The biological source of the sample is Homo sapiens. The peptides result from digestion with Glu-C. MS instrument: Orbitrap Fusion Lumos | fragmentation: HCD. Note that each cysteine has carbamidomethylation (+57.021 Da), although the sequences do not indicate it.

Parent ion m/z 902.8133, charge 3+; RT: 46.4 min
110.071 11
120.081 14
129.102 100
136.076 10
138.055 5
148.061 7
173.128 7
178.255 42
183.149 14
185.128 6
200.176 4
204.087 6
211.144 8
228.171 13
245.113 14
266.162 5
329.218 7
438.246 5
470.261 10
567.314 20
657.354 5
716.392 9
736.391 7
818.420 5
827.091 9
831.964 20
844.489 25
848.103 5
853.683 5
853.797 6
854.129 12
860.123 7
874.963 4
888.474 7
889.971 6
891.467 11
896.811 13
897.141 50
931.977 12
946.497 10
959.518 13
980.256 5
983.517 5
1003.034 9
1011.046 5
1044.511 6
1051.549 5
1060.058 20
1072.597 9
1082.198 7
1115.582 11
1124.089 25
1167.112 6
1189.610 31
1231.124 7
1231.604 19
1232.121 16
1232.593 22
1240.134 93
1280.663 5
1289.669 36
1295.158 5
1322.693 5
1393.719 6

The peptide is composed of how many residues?
23 residues in total.

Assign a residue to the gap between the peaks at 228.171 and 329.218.
Taking the difference yields 101.047, in agreement with threonine (T), residue mass 101.048.

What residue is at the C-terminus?
The residue is glutamate (E).

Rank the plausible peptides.
KVTMQNLNDRLASYLDKVRALEE
Estimated probability: 99%

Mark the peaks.
136.076,imm Y
148.061,y1
185.128,int. LA
200.176,a2
211.144,b2-NH3
228.171,b2
329.218,b3
657.354,b11++
716.392,y6
736.391,b13++
827.091,y21+++
831.964,y14++
844.489,y7
896.811,precursor-H2O+++
897.141,precursor-NH3+++
931.977,b16++
946.497,y16++
959.518,y8
1003.034,y17++
1044.511,b9
1051.549,y18-NH3++
1060.058,y18++
1072.597,y9
1115.582,y19-NH3++
1124.089,y19++
1189.610,y20++
1231.124,y21-H2O++
1240.134,y21++
1280.663,y22-H2O++
1289.669,y22++
1322.693,y11
1393.719,y12